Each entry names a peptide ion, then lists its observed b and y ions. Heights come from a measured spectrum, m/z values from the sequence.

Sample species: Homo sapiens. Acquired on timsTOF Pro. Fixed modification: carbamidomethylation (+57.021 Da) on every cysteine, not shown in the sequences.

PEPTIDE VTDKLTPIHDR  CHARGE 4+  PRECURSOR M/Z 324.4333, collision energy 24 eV
427.2048 / 100.0 "y3"
319.1745 / 54.5 "y5 2+"
540.2889 / 43.6 "y4"
637.3416 / 22.7 "y5"
738.3893 / 9.1 "y6"

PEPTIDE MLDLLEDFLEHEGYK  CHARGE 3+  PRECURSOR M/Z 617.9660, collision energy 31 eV
360.1588 / 100.0 "b3"
367.1976 / 71.2 "y3"
690.3275 / 59.3 "y11 2+"
569.2642 / 55.1 "y9 2+"
310.1761 / 53.9 "y2"
473.2428 / 53.3 "b4"
1266.5637 / 47.9 "y10"
746.8696 / 41.9 "y12 2+"
438.2165 / 36.5 "y7 2+"
875.4258 / 36.5 "y7"
496.2402 / 35.3 "y4"
511.7507 / 34.7 "y8 2+"
678.8289 / 34.1 "b11 2+"
860.9250 / 32.9 "y14 2+"
804.3831 / 29.3 "y13 2+"
1137.5211 / 29.3 "y9"
1022.4942 / 28.7 "y8"
633.2991 / 27.5 "y5"
762.3417 / 27.0 "y6"
771.8609 / 26.3 "b13 2+"
633.7855 / 15.6 "y10 2+"
1379.6478 / 15.6 "y11"
715.3695 / 6.6 "b6"

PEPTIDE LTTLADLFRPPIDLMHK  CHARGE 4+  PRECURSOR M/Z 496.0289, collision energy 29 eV
627.3448 / 100.0 "y10 2+"
683.8868 / 83.7 "y11 2+"
415.2122 / 68.8 "y3"
516.2979 / 65.0 "b9 2+"
776.9189 / 65.0 "y13 2+"
728.4189 / 63.8 "b7"
316.1867 / 56.2 "b3"
833.4609 / 55.0 "y14 2+"
853.4600 / 55.0 "y7"
553.8106 / 52.5 "y9 2+"
528.2963 / 36.3 "y4"
643.3232 / 32.5 "y5"
741.4003 / 31.2 "y12 2+"
284.1717 / 28.8 "y2"
727.4061 / 16.2 "b13 2+"
950.5128 / 16.2 "y8"
615.3348 / 13.7 "b6"
756.4073 / 13.7 "y6"

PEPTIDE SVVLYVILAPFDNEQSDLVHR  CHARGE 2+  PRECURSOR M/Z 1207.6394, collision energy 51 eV
661.3920 / 100.0 "b6"
286.1761 / 66.7 "b3"
312.1779 / 52.4 "y2"
524.3303 / 51.6 "y4"
399.2602 / 46.0 "b4"
1212.5603 / 42.1 "y10"
1456.6815 / 41.3 "y12"
774.4760 / 40.5 "b7"
562.3235 / 39.7 "b5"
887.5601 / 34.9 "b8"
958.5972 / 34.1 "b9"
411.2463 / 33.3 "y3"
726.3893 / 33.3 "y6"
1527.7186 / 30.2 "y13"
639.3573 / 20.6 "y5"
983.4905 / 19.0 "y8"
1097.5334 / 9.5 "y9"

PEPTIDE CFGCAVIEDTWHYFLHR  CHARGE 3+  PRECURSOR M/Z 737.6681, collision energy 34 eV
952.4490 / 100.0 "y15 2+"
365.1278 / 70.3 "b3"
308.1064 / 69.8 "b2"
312.1779 / 62.0 "y2"
843.9230 / 57.3 "y13 2+"
436.7299 / 54.7 "y6 2+"
572.3303 / 54.2 "y4"
529.7696 / 47.4 "y7 2+"
695.2640 / 46.9 "b6"
702.3282 / 44.3 "y10 2+"
735.3937 / 41.7 "y5"
808.4044 / 40.1 "y12 2+"
1058.5319 / 35.4 "y7"
368.2005 / 34.4 "y5 2+"
758.8702 / 34.4 "y11 2+"
872.4526 / 31.2 "y6"
1025.9833 / 30.7 "y16 2+"
525.1584 / 30.2 "b4"
1153.4652 / 30.2 "b10"
580.2934 / 29.7 "y8 2+"
637.8069 / 29.2 "y9 2+"
820.3370 / 23.4 "b13 2+"
425.2619 / 22.9 "y3"
937.3906 / 21.4 "b8"
923.9383 / 20.3 "y14 2+"
1403.6492 / 14.6 "y10"
808.3480 / 12.0 "b7"
596.1956 / 5.7 "b5"
738.8054 / 5.7 "b12 2+"

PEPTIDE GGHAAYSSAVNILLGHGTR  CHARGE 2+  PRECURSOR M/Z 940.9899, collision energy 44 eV
394.1833 / 100.0 "b5"
323.1462 / 84.2 "b4"
252.1091 / 75.8 "b3"
470.2470 / 74.8 "y4"
644.2787 / 70.5 "b7"
1487.7965 / 70.5 "y14"
333.1881 / 51.6 "y3"
753.4366 / 51.6 "y7"
1079.6320 / 50.5 "y10"
866.5207 / 49.5 "y8"
640.3525 / 44.2 "y6"
557.2466 / 40.0 "b6"
980.5636 / 40.0 "y9"
1150.6691 / 38.9 "y11"
1354.7114 / 36.8 "b14"
1558.8336 / 35.8 "y15"
1237.7012 / 25.3 "y12"
527.2685 / 23.2 "y5"
901.4163 / 23.2 "b10"
1015.4592 / 21.1 "b11"
1324.7332 / 11.6 "y13"
731.3107 / 10.5 "b8"
802.3478 / 10.5 "b9"
1128.5432 / 10.5 "b12"

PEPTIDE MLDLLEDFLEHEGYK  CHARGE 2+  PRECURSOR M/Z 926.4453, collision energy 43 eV
473.2428 / 100.0 "b4"
360.1588 / 99.3 "b3"
633.2991 / 58.6 "y5"
496.2402 / 57.9 "y4"
875.4258 / 57.9 "y7"
1379.6478 / 43.6 "y11"
310.1761 / 42.8 "y2"
586.3269 / 42.8 "b5"
1266.5637 / 40.6 "y10"
367.1976 / 36.1 "y3"
715.3695 / 36.1 "b6"
1022.4942 / 35.3 "y8"
245.1318 / 31.6 "b2"
830.3964 / 31.6 "b7"
1137.5211 / 21.8 "y9"
977.4648 / 19.5 "b8"
1492.7318 / 17.3 "y12"
762.3417 / 7.5 "y6"

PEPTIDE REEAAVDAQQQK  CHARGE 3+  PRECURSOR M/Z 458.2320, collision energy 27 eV
557.2678 / 100.0 "b5"
486.2307 / 32.9 "b4"
408.7141 / 26.9 "y7 2+"
602.3256 / 20.5 "y5"
275.1714 / 19.6 "y2"
403.2299 / 17.4 "y3"
771.3632 / 14.6 "b7"
359.1799 / 13.0 "y6 2+"
415.1936 / 12.1 "b3"
531.2885 / 11.3 "y4"
717.3526 / 9.9 "y6"
656.3362 / 9.7 "b6"
816.4210 / 8.8 "y7"
444.2327 / 7.7 "y8 2+"
842.4003 / 7.7 "b8"
286.1510 / 2.4 "b2"

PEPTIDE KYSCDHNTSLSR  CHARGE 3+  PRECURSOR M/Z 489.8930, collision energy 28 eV
670.2884 / 100.0 "y11 2+"
588.7567 / 99.1 "y10 2+"
677.3577 / 92.4 "y6"
563.3148 / 90.6 "y5"
465.2254 / 67.0 "y8 2+"
407.7119 / 62.3 "y7 2+"
375.2350 / 57.6 "y3"
545.2407 / 45.3 "y9 2+"
814.4166 / 43.4 "y7"
462.2671 / 26.4 "y4"
929.4435 / 24.5 "y8"
262.1510 / 22.6 "y2"
654.2552 / 22.6 "b5"

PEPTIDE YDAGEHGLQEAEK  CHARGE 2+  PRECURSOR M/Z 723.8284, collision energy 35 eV
276.1554 / 100.0 "y2"
774.3992 / 66.9 "y7"
279.0975 / 51.8 "b2"
347.1925 / 44.7 "y3"
717.3777 / 41.1 "y6"
673.2576 / 40.2 "b6"
730.2791 / 36.6 "b7"
1171.5015 / 29.5 "b11"
911.4581 / 27.7 "y8"
476.2351 / 26.8 "y4"
1100.4644 / 24.1 "b10"
350.1347 / 23.2 "b3"
843.3632 / 23.2 "b8"
971.4218 / 9.8 "b9"
407.1561 / 8.9 "b4"
604.2937 / 8.9 "y5"
1097.5222 / 8.9 "y10"

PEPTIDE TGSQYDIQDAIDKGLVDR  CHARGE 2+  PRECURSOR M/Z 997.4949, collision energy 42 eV
986.5629 / 100.0 "y9"
687.4148 / 65.3 "y6"
652.2573 / 63.9 "b6"
1101.5898 / 54.2 "y10"
374.1670 / 48.6 "b4"
915.5258 / 47.2 "y8"
802.4418 / 43.1 "y7"
1008.4269 / 37.5 "b9"
537.2303 / 33.3 "b5"
765.3414 / 30.6 "b7"
893.4000 / 30.6 "b8"
1229.6484 / 27.8 "y11"

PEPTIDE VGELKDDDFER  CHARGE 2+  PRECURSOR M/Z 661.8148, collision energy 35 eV
796.3108 / 100.0 "y6"
286.1397 / 89.3 "b3"
304.1616 / 75.7 "y2"
924.4058 / 68.4 "y7"
451.2299 / 53.7 "y3"
642.3457 / 37.8 "b6"
1037.4899 / 35.0 "y8"
681.2839 / 31.6 "y5"
1166.5323 / 29.4 "y9"
872.3996 / 22.6 "b8"
757.3727 / 22.0 "b7"
399.2238 / 20.3 "b4"
1223.5538 / 14.7 "y10"
527.3188 / 13.0 "b5"
566.2569 / 6.8 "y4"
1019.4680 / 6.8 "b9"